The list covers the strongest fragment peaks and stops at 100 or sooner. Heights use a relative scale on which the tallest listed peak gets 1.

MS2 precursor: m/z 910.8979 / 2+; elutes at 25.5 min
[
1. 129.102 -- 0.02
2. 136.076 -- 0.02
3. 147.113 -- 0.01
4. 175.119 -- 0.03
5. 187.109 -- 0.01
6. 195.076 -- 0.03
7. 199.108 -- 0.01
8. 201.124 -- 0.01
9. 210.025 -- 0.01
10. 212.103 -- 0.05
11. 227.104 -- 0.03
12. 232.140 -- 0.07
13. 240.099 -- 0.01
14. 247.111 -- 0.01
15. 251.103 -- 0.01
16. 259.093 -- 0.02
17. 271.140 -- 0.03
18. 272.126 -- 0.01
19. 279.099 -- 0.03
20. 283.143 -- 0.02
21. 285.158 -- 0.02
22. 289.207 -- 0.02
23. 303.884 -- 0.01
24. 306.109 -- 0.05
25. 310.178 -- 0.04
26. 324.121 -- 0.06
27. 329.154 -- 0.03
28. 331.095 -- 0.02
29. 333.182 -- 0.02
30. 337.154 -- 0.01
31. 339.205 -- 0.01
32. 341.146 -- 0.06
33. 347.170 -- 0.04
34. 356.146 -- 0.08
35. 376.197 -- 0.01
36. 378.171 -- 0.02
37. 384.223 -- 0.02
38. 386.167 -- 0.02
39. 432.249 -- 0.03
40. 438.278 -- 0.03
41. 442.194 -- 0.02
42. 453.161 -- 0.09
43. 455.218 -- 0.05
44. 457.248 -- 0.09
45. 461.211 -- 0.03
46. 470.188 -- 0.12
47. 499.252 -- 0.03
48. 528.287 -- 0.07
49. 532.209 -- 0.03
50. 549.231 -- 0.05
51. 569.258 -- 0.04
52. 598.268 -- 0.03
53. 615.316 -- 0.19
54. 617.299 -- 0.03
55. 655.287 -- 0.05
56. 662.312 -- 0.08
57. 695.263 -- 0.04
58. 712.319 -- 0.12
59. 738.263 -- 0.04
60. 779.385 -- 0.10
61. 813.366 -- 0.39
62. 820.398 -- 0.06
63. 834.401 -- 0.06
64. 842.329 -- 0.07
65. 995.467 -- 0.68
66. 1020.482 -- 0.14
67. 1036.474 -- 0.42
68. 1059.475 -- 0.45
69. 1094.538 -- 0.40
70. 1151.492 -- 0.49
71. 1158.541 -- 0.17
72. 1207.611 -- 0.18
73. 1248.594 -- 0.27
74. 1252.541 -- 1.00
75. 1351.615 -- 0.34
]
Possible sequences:
  NPEEVTN(+0.98)EEYSAFYK - 0.99
Error: +1.3 ppm
Matched intensity: 45%
Cleavages seen: 11 of 14
Annotation:
- 147.113: y1
- 310.178: y2
- 457.248: y3
- 528.287: y4
- 615.316: y5
- 1036.474: y8
- 1151.492: y9
- 1252.541: y10
- 1351.615: y11
- 212.103: b2
- 341.146: b3
- 470.188: b4
- 569.258: b5
- 129.102: y1-H2O
- 195.076: b2-NH3
- 324.121: b3-NH3
- 453.161: b4-NH3
- 442.194: a4
- 199.108: int PE-CO
- 201.124: int VT
- 227.104: int PE
- 251.103: int YS
- 259.093: int EE
- 356.146: int PEE
- 455.218: int PEEV
- 136.076: imm(Y)

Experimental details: Biological source: Polytomella sp. SAG 198.80. Sample details: strain: SAG 198.80; material: cells; medium: HBP medium with butyrate (1 gC/L); time: exponential growth phase. Proteins were subjected to digestion with trypsin. Acquisition instrument: Q Exactive HF.